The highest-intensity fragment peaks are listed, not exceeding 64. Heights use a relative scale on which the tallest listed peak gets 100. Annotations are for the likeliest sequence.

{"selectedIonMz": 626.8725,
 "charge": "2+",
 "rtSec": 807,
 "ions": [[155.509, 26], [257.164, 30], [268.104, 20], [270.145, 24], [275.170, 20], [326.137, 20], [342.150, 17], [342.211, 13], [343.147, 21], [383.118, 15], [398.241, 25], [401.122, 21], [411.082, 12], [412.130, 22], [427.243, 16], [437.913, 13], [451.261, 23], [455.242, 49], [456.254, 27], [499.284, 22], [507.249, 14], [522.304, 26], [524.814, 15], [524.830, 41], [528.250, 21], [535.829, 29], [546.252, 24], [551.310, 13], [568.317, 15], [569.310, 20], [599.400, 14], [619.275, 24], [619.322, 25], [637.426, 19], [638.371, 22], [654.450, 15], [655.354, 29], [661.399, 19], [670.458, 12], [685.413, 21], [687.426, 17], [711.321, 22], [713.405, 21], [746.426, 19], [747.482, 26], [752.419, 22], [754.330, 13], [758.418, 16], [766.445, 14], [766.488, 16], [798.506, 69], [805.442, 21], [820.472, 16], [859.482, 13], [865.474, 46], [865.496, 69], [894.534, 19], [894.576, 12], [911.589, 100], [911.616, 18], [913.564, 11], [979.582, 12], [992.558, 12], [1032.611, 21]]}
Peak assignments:
y2+: 275.170
b2+: 342.150
a3+: 427.243
internal HLIS: 451.261
b3+: 455.242
y9++: 524.830
b4+: 568.317
b5+: 655.354
y6+: 685.413
b6+: 752.419
y7+: 798.506
b7+: 865.496
y8-NH3+: 894.576
y8+: 911.589
Proposed peptides:
* [+57.0215]-FHLISPLIQK 90%
Modified residues: carbamidomethylation on the N-terminus
Chemical formula: C60H97N15O14
Monoisotopic mass: 1251.7339 Da
Precursor error: -2.8 ppm
Matched intensity: 34%
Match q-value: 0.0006
From protein: Nardilysin (Nrdc, Q8BHG1)
Position in protein: 719-728
Precursor neutral mass: 1251.730 Da

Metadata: Organism: Mus musculus. Conditions of this sample: method: nanoLC-MS/MS, timsTOF Pro. Protease used: trypsin.